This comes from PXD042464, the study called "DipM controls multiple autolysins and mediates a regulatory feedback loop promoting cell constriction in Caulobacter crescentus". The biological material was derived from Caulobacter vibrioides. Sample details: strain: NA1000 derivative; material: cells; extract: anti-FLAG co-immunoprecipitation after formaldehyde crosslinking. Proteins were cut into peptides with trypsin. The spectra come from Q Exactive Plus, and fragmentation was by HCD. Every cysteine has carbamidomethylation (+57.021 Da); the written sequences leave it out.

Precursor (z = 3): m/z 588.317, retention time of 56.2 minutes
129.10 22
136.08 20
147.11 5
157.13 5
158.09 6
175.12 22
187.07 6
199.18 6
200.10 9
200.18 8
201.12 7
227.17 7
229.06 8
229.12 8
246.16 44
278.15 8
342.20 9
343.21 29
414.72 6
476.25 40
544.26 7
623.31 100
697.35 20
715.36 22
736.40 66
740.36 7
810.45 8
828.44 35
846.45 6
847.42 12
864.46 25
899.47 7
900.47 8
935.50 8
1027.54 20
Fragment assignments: 175.12 = y1 +R | 246.16 = y2 +A | 476.25 = y4 +TE | 623.31 = y5 +F | 736.40 = y6 +L | 864.46 = y7 +Q | 935.50 = y8 +A | 846.45 = y15^2 | 715.36 = b7 | 828.44 = b8 +L | 414.72 = b8^2 | 1027.54 = b10 +AQ | 158.09 = y1-17 | 847.42 = y7-17 | 697.35 = b7-18 | 810.45 = b8-18 | 187.07 = int(DA) | 200.10 = int(AQ) | 201.12 = int(LD-28) | 229.12 = int(LD)
Matches:
- AKLDDATLAQLFTEAR: 0.99
Theoretical neutral mass: 1761.9261 Da
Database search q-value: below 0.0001
Protein match: Putative NADH dehydrogenase/NAD(P)H nitroreductase CCNA_00059 (CCNA_00059, B8GXF0)
Measured neutral mass: 1761.929 Da
Residues whose order the peaks leave open: K2-T7, T13-E14